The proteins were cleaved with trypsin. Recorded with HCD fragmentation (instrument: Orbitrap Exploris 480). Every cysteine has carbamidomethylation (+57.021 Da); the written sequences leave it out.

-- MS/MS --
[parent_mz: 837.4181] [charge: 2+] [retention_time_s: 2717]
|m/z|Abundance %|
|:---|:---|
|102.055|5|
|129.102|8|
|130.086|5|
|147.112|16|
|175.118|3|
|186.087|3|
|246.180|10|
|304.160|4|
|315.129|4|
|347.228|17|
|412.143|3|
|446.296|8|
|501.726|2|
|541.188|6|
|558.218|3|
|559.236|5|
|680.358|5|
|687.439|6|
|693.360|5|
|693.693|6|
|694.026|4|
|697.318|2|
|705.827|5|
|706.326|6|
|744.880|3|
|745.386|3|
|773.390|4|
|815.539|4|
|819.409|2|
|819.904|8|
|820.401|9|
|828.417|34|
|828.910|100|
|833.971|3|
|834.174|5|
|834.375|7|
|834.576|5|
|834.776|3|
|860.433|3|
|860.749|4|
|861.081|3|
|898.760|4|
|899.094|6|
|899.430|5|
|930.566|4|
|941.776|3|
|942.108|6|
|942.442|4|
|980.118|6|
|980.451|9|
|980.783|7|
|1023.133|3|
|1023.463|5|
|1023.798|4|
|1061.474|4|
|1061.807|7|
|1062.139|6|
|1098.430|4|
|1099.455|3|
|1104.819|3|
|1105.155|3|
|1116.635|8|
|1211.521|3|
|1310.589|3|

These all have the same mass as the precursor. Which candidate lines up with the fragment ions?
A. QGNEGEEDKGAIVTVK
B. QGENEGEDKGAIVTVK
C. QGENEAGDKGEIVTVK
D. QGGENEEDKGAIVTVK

Choose B, QGENEGEDKGAIVTVK. Matched b and y ion counts: 10 for A, 13 for B, 11 for C and 10 for D.

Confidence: 0.99
Peak identities: 147.112 = y_1 | 246.180 = y_2 | 347.228 = y_3 | 446.296 = y_4 | 687.439 = y_7 | 815.539 = y_8 | 930.566 = y_9 | 680.358 = y_13++ | 744.880 = y_14++ | 773.390 = y_15++ | 186.087 = b_2 | 315.129 = b_3 | 558.218 = b_5 | 129.102 = y_1-H2O | 130.086 = y_1-NH3 | 412.143 = b_4-NH3 | 541.188 = b_5-NH3 | 1098.430 = b_11-NH3 | 1211.521 = b_12-NH3 | 1310.589 = b_13-NH3 | 705.827 = b_14-H2O++ | 706.326 = b_14-NH3++ | 828.417 = precursor-H2O++ | 828.910 = precursor-NH3++ | 102.055 = imm(E) | 745.386 = y_14++ isotope